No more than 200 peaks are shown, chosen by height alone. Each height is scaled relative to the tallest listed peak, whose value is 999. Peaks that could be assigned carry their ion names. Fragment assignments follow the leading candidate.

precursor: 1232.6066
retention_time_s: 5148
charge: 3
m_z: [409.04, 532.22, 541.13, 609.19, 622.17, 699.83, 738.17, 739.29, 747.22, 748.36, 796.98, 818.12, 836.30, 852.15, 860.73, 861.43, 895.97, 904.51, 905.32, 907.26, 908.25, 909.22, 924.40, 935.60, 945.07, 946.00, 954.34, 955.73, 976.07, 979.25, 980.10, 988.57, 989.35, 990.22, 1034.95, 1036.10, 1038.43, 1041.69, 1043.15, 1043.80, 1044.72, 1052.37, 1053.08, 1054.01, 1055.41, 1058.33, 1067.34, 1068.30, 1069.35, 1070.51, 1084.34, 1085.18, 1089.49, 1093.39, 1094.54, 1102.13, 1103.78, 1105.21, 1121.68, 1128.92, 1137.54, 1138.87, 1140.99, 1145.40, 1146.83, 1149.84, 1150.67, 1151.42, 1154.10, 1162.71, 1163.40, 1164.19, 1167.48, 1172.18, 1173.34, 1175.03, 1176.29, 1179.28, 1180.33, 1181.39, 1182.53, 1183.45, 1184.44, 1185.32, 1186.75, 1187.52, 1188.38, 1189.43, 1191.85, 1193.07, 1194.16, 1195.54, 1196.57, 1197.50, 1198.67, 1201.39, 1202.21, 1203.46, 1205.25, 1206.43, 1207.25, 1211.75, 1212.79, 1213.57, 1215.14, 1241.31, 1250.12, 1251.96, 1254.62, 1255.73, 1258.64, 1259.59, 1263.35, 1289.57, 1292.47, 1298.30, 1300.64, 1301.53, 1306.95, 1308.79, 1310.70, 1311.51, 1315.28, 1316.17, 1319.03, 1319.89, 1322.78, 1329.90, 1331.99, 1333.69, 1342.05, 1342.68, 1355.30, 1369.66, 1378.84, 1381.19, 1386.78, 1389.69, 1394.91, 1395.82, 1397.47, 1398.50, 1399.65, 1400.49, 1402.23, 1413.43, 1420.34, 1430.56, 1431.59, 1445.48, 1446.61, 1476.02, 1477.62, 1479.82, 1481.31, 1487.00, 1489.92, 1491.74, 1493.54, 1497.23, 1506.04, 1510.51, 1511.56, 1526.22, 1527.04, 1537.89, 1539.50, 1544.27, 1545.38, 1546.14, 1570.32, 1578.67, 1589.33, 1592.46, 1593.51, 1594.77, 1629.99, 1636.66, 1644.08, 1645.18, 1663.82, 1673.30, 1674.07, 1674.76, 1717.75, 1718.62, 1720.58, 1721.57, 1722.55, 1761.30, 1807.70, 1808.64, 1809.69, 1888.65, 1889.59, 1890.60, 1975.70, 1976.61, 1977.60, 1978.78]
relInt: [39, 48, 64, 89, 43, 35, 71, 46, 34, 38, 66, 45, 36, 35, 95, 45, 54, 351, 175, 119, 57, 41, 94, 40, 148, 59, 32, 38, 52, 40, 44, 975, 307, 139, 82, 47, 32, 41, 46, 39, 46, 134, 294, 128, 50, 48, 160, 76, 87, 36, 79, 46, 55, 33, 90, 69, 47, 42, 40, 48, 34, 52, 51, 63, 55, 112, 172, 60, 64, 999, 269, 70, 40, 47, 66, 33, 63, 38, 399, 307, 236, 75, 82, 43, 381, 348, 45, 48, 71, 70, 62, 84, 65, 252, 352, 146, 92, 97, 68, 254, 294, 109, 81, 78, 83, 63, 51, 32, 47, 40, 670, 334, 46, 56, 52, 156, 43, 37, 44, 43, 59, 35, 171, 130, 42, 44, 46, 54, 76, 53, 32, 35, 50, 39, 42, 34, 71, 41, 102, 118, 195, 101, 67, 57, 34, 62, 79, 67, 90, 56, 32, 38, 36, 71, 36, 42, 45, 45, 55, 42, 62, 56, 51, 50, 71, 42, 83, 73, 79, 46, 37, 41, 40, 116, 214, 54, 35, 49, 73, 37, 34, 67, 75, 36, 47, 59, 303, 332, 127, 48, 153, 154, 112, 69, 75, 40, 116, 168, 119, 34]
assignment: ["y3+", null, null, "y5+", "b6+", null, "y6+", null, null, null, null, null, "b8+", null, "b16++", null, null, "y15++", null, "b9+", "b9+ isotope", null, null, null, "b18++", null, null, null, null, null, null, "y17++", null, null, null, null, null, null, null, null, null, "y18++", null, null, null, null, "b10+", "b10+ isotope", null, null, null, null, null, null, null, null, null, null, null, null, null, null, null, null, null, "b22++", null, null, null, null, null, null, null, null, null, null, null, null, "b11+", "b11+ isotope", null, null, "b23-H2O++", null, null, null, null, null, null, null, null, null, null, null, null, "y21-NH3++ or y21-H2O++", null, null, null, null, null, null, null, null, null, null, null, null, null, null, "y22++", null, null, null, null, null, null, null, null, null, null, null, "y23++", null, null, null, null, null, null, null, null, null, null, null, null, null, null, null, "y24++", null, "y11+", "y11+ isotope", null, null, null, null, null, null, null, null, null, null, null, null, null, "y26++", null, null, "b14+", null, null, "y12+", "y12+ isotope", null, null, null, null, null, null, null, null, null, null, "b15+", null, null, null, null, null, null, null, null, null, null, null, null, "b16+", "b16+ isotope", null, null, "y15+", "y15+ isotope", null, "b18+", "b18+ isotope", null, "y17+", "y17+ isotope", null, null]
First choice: [Carbamidomethyl]-GHALGETLAC[Carbamidomethyl]LPSEVQPAPSLLSQEEWESLFSR (confidence 0.45); alternatively GH[Carbamidomethyl]ALGETLAC[Carbamidomethyl]LPSEVQPAPSLLSQEEWESLFSR (confidence 0.15); alternatively other (confidence 0.40)
Localization is not certain.
Precursor neutral mass: 3694.798 Da

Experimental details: Protease: trypsin. Fragmentation technique: CID. Fragment tolerance: 0.5 m/z.